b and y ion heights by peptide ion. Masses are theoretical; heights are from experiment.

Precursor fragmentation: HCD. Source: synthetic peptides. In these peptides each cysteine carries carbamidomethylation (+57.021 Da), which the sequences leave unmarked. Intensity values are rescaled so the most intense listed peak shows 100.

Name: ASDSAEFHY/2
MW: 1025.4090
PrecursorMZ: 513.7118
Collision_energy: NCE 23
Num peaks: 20
159.076 82 b2+
182.081 6 y1+
274.103 21 b3+
319.140 20 y2+
333.648 1 y5++
361.135 21 b4+
377.164 3 y6++
423.175 3 b8++
432.173 9 b5+
434.677 14 y7++
466.208 27 y3+
478.193 24 y8++
561.215 4 b6+
595.251 40 y4+
666.288 47 y5+
708.284 1 b7+
753.320 59 y6+
845.342 3 b8+
868.347 100 y7+
955.379 23 y8+

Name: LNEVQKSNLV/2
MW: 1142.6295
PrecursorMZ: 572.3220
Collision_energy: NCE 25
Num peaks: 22
118.086 18 y1+
228.134 100 b2+
231.170 29 y2+
345.213 2 y3+
357.177 81 b3+
400.219 2 b7++
432.245 3 y4+
456.245 32 b4+
457.241 50 b8++
458.759 3 y8++
513.783 55 b9++
515.780 18 y9++
560.340 31 y5+
584.304 21 b5+
688.399 75 y6+
712.399 4 b6+
787.467 52 y7+
799.431 14 b7+
913.474 47 b8+
916.510 66 y8+
1026.558 16 b9+
1030.553 15 y9+

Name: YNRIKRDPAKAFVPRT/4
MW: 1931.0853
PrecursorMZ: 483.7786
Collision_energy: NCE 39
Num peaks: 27
120.066 11 y1+
187.113 5 y3++
276.167 4 y2+
278.114 3 b2+
373.219 100 y3+
409.748 2 y7++
414.907 2 b10+++
416.251 8 b6++
434.215 8 b3+
438.586 11 b11+++
472.288 37 y4+
473.764 72 b7++
487.609 1 b12+++
500.300 3 y13+++
522.291 7 b8++
547.299 2 b4+
557.809 20 b9++
590.348 3 y15+++
619.356 43 y5+
621.857 33 b10++
657.375 8 b11++
675.394 4 b5+
690.393 29 y6+
693.404 2 y12++
730.910 3 b12++
818.488 3 y7+
946.522 3 b7+